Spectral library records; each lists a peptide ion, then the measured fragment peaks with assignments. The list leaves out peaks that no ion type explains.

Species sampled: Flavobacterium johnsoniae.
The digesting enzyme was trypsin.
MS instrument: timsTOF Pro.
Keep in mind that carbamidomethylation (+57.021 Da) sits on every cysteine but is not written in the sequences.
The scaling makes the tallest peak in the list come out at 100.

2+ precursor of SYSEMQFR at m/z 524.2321
217.083 4 int SE
223.107 18 a2
251.104 2 b2
291.150 3 y4(2+)
305.162 1 y2-NH3
322.186 4 y2
338.134 2 b3
450.246 1 y3
471.711 2 y7-H2O(2+)
515.224 2 precursor-H2O(2+)
581.292 10 y4
692.310 1 y5-H2O
710.330 18 y5
779.349 8 y6-H2O
797.359 100 y6
Confidence: secure, 99%

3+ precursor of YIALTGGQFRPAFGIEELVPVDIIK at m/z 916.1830
277.155 7 b2
348.194 38 b3
461.280 3 b4
619.353 4 b6
684.434 19 y6
783.503 11 y7
796.929 9 b15(2+)
804.418 4 b8
820.468 4 y15(2+)
824.128 4 y23(3+)
861.466 8 b16(2+)
896.588 1 y8
898.519 3 y16(2+)
951.485 4 b9
1025.611 7 y9
1064.580 3 y19(2+)
1107.600 3 b10
1154.688 3 y10
2063.076 22 b19
2286.242 69 y21
2399.364 11 y22
2470.394 32 y23
2746.525 100 precursor
Confidence: probable, 85%
Other candidates: YLALTGGQFRPAFGIEELVPVDIIK (outside chance, 15%)